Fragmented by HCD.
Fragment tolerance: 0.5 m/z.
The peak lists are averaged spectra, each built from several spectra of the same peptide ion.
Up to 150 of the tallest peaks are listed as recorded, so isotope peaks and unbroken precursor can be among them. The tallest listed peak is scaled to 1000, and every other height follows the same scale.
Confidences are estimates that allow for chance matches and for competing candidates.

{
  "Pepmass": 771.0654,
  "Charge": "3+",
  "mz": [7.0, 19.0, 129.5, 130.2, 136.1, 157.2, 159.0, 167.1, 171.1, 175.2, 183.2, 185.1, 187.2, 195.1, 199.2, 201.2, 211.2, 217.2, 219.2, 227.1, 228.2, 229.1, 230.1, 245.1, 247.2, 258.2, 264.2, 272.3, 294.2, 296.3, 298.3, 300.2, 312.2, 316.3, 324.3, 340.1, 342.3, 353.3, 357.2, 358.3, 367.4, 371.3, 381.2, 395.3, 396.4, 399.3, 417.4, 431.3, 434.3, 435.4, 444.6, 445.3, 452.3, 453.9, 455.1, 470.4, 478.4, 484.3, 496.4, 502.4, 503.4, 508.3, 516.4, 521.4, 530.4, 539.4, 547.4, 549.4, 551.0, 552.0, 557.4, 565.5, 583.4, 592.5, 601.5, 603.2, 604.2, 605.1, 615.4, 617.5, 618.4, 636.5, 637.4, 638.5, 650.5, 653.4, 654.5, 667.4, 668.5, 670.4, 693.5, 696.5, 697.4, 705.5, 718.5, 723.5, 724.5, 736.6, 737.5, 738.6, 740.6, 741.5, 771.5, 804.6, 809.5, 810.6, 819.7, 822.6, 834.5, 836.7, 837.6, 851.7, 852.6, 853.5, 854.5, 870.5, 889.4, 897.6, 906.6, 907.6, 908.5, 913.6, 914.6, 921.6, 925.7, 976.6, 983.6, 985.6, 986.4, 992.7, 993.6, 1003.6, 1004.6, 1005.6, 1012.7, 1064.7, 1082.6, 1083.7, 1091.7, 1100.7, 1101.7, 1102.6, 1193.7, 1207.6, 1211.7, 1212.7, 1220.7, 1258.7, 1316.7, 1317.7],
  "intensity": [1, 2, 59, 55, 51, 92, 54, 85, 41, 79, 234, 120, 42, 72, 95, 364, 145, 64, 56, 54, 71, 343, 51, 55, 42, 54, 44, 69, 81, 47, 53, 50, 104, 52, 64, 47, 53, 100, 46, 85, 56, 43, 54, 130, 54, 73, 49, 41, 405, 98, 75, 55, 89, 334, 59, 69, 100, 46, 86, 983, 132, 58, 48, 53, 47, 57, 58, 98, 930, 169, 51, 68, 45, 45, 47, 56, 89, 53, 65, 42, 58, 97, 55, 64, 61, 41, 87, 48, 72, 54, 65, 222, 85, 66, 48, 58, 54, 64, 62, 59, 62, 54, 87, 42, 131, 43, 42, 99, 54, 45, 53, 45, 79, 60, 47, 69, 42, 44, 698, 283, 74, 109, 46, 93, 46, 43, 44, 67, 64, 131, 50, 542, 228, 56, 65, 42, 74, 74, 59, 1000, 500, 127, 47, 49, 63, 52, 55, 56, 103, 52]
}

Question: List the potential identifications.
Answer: EVLPSPLTSASEPPPLFDGTTR, probability 0.99

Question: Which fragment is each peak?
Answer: 157.2 [y1-H2O] | 175.2 [y1] | 201.2 [a2] | 211.2 [b2-H2O] | 229.1 [b2] | 312.2 [b6++] | 324.3 [b3-H2O] | 342.3 [b3] | 434.3 [y4] | 435.4 [y4 13C] | 453.9 [y8++] | 502.4 [y9++] | 508.3 [b5-H2O] | 549.4 [y5] | 551.0 [y10++] | 615.4 [y11++] | 696.5 [y6] | 697.4 [y6 13C] | 718.5 [b7-H2O] | 736.6 [b7] | 809.5 [y7] | 810.6 [y7 13C] | 837.6 [b8] | 906.6 [y8] | 907.6 [y8 13C] | 1003.6 [y9] | 1004.6 [y9 13C] | 1091.7 [y21++] | 1100.7 [y10] | 1101.7 [y10 13C] | 1211.7 [b12] | 1316.7 [y12] | 1317.7 [y12 13C]

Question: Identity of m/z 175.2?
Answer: The ion observed at m/z 175.2 is y1. It represents the last residue (R), charge 1+.

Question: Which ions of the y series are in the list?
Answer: y1, y4, y5, y6, y7, y8, y9, y10, y11, y12 and y21.

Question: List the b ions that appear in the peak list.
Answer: b2, b3, b6, b7, b8 and b12.

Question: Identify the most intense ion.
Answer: For m/z 1100.7, the assignment is y10: the last 10 residues (PPPLFDGTTR), charge 1+.